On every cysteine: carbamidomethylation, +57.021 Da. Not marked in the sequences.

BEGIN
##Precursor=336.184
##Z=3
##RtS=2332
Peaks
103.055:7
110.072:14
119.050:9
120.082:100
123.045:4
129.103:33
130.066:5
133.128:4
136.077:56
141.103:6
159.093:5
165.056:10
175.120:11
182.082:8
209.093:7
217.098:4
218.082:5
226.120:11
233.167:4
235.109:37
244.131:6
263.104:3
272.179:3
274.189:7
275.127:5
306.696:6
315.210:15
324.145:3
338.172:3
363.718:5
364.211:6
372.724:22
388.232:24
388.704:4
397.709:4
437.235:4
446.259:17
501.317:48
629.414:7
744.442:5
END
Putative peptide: N[Deamidated]FDKLNVR, very strong, 99%
PTMs: deamidation on N1
Formula: C44H71N13O14
Bonds covered: 7 of 7
Protein match: H/ACA ribonucleoprotein complex subunit DKC1 (DKC1, O60832)
Protein positions: 58-65
Organism: Homo sapiens
Precursor neutral mass: 1005.530 Da
Fragment annotation: 120.082 = F immonium, 175.120 = y1, 235.109 = a2, 244.131 = DK internal, 263.104 = b2, 274.189 = y2, 306.696 = y5-NH3²⁺, 315.210 = y5²⁺, 363.718 = y6-H2O²⁺, 364.211 = y6-NH3²⁺, 372.724 = y6²⁺, 388.232 = y3, 446.259 = y7²⁺, 501.317 = y4, 629.414 = y5, 744.442 = y6

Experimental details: Origin (species): Homo sapiens. Experimental condition: extract: whole proteome; method: triplex SILAC (light/medium/heavy), basic reversed-phase fractionation, Q Exactive; silac mix: light DMSO, medium lenalidomide 1 uM, heavy lenalidomide 10 uM; fraction: 21. The sample was digested using trypsin. For these spectra the fragmentation method was HCD.